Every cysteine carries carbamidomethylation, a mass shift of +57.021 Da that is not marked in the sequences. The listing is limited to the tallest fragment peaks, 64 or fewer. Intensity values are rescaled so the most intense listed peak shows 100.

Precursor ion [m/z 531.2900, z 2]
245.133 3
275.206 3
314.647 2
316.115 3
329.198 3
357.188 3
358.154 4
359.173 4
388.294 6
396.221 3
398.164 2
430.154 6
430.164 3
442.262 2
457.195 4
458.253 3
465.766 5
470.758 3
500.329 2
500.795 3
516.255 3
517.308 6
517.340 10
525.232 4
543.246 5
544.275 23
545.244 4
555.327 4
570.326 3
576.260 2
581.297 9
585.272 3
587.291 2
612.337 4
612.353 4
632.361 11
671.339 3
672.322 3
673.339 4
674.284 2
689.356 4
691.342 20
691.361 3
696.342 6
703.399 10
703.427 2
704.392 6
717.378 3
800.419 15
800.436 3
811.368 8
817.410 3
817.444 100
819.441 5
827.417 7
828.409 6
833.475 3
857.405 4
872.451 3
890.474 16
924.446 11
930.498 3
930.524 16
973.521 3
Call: MINADELKK
Conf.: 99%
Modified residues: none | Calculated monoisotopic mass: 1060.5587 Da | Precursor error: +6.4 ppm | Explained intensity: 45% | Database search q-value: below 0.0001 | Neutral mass: 1060.565 Da | Order taken from the database: none
Peak assignments: {"245.133": "b(2)", "275.206": "y(2)", "316.115": "int ADE", "359.173": "b(3)", "388.294": "y(3)", "430.154": "int NADE", "465.766": "y(8)^2+", "517.340": "y(4)", "545.244": "b(5)", "632.361": "y(5)", "674.284": "b(6)", "703.399": "y(6)", "800.419": "y(7)-17", "817.444": "y(7)", "930.524": "y(8)"}
Probably mixed in: GLAKFPDNAK (2+), giving y(5) 544.275, y(6) 691.342, y(7) 819.441, y(8) 890.474

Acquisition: Species sampled: Chryseobacterium nematophagum. Conditions of this sample: material: culture supernatant (secreted proteins); time: overnight culture; extract: TCA precipitation. Digestion protease: trypsin. MS instrument: timsTOF HT.